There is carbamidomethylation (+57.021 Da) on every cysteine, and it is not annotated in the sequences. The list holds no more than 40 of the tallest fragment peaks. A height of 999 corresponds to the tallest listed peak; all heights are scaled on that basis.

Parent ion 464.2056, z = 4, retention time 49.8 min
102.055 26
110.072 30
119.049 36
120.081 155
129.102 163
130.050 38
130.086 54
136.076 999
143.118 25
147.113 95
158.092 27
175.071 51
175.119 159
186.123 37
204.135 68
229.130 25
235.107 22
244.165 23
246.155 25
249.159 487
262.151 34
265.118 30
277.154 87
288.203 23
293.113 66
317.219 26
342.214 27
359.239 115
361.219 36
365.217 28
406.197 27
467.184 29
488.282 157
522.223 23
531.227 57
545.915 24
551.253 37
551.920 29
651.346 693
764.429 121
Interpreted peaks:
  147.113 y1
  204.135 y2
  317.219 y3
  531.227 y10^2
  551.253 y15^3
  129.102 y1-18
  130.086 y1-17
  186.123 y2-18
  522.223 y10-18^2
  175.071 a2
  120.081 imm. F
  136.076 imm. Y
Peptide: DSGRDYVSQFEGSALGK plus a potassium ion in place of a proton (+37.956 Da), site not determined
Reliability: tentative, 40%
Next best: something else (tentative, 60%)
Precursor neutral mass: 1852.793 Da

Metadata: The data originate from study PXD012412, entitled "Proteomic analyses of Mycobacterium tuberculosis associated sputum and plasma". Species listed for the study: Mycobacterium tuberculosis and Homo sapiens. Recorded for this sample: material: blood plasma; extract: FASP tryptic digest. The protein sample was treated with trypsin for digestion. Tandem mass spectra were obtained on Q Exactive by means of HCD fragmentation.